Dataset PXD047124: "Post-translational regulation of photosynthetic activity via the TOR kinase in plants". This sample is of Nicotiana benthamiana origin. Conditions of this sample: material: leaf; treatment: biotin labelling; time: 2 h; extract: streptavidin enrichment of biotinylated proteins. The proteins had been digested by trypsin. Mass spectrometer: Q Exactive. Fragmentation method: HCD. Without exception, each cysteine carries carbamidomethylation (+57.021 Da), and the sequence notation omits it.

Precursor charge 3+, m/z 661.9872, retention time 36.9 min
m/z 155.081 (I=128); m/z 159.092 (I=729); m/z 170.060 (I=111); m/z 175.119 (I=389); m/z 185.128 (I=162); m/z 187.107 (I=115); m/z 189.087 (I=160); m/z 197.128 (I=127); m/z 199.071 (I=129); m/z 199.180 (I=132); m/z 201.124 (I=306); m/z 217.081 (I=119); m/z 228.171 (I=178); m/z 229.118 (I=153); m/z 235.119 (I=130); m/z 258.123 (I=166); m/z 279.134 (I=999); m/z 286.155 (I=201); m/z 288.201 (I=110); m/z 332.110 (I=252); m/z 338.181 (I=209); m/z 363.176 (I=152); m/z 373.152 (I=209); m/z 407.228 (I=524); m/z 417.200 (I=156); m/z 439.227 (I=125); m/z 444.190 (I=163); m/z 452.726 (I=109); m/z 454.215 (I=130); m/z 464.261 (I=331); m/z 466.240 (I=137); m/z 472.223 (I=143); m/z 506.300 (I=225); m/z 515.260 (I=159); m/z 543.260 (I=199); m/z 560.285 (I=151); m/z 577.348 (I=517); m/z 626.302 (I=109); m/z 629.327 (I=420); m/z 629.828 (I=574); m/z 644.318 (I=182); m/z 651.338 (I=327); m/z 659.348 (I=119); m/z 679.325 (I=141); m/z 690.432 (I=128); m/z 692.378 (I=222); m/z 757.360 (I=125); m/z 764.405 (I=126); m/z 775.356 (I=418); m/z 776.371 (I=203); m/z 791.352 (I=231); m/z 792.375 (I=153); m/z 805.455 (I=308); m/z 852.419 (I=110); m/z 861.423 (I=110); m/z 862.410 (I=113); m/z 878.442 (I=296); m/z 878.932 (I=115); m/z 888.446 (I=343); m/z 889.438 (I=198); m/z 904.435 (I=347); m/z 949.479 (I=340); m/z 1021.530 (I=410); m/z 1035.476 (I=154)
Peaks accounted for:
159.092  imm W
279.134  y2
338.181  y5-NH3++
363.176  b4
373.152  int DAW
407.228  y3
444.190  int ADAW
452.726  b9++
466.240  y8-H2O++
472.223  int DAWV
506.300  y4
626.302  b7-H2O
644.318  b7
692.378  y5
791.352  b8
861.423  y7-NH3
878.442  y7
904.435  b9
949.479  y8
1035.476  b10
Proposed peptide: GAPHPPSM(+15.99)LMADAWVKPY
Est. probability: 70%
Other candidates: GAPHPPSMLM(+15.99)ADAWVKPY (30%)
The doubt is over which residue is modified.